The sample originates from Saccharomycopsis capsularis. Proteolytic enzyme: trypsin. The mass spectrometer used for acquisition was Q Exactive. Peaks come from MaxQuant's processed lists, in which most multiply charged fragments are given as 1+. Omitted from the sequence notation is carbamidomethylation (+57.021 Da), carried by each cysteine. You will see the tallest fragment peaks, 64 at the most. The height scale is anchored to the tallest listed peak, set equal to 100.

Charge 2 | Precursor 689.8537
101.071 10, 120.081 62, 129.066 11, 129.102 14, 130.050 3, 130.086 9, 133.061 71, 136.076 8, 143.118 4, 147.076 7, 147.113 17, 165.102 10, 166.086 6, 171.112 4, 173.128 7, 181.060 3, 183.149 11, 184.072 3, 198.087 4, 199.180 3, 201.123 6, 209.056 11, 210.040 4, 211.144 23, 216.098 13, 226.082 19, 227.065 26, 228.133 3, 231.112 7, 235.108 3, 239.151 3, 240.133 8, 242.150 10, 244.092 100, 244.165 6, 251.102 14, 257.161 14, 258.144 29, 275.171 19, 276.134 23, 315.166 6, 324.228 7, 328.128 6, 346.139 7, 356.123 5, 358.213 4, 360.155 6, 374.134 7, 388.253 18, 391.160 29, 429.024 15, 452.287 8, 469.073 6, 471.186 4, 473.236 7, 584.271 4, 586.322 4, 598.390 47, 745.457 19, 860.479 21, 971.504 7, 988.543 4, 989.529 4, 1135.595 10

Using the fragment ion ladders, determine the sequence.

Neutral mass 1377.693 Da (precursor m/z 689.8537, 2+).

y ladder (C-terminus first), start = water + proton (19.018):
y1 147.113: +128.095 = K
y2 275.171: +128.058 = Q
y3 388.253: +113.082 = L/I
y5 598.390: +210.137 = a gap that may be L/I + P (this step gives no order)
y6 745.457: +147.067 = F
y7 860.479: +115.022 = D
y8 988.543: +128.064 = Q
What is left from the last y ion to MH+: 390.16 = a gap, left open

With a proton (1.007) as the starting point, the b ladder from the N-terminus reads:
b2 244.092: +243.085 = a gap that may be D + Q, or E + N, or G + W (this step gives no order)
b3 391.160: +147.068 = F

From these steps alone: {243.085}FQDF{210.137}LQK. Each L may be isoleucine.

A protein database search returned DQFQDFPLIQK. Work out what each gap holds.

DQ accounts for the 243.085 gap (calc. 243.086).
PL accounts for the 210.137 gap (calc. 210.137).
The peptide's calculated mass is 1377.693 Da.

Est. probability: 99%
Annotated peaks: {"244.092": "b2", "120.081": "imm. F", "598.390": "y5", "258.144": "y2-NH3", "391.160": "b3", "227.065": "b2-NH3", "211.144": "internal PL", "276.134": "internal QF", "860.479": "y7", "745.457": "y6", "226.082": "b2-H2O", "275.171": "y2", "388.253": "y3", "147.113": "y1", "257.161": "y2-H2O", "129.102": "y1-H2O", "216.098": "a2", "183.149": "internal PL-CO", "242.150": "internal IQ", "101.071": "imm. Q", "130.086": "y1-NH3", "452.287": "internal PLIQ", "374.134": "b3-NH3", "324.228": "internal PLI", "473.236": "internal DFPL", "360.155": "internal DFP", "988.543": "y8", "358.213": "internal FPL"}